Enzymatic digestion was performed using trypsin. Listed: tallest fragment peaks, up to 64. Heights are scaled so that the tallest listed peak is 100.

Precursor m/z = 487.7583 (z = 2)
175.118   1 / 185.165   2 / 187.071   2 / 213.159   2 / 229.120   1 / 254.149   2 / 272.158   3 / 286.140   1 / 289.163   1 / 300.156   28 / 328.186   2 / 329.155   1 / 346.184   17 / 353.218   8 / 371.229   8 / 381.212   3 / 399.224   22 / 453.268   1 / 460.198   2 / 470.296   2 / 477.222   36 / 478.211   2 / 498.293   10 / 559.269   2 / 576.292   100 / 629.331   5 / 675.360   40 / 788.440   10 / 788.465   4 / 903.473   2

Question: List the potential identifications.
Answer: ADLVVMGNR, probability 99%

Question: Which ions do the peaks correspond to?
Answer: 175.118 -> y1 | 185.165 -> LV-CO internal | 187.071 -> b2 | 213.159 -> LV internal | 229.120 -> DL internal | 272.158 -> a3 | 289.163 -> y2 | 300.156 -> b3 | 328.186 -> DLV internal | 329.155 -> y3-NH3 | 346.184 -> y3 | 371.229 -> a4 | 381.212 -> b4-H2O | 399.224 -> b4 | 460.198 -> y4-NH3 | 470.296 -> a5 | 477.222 -> y4 | 498.293 -> b5 | 559.269 -> y5-NH3 | 576.292 -> y5 | 629.331 -> b6 | 675.360 -> y6 | 788.440 -> y7 | 903.473 -> y8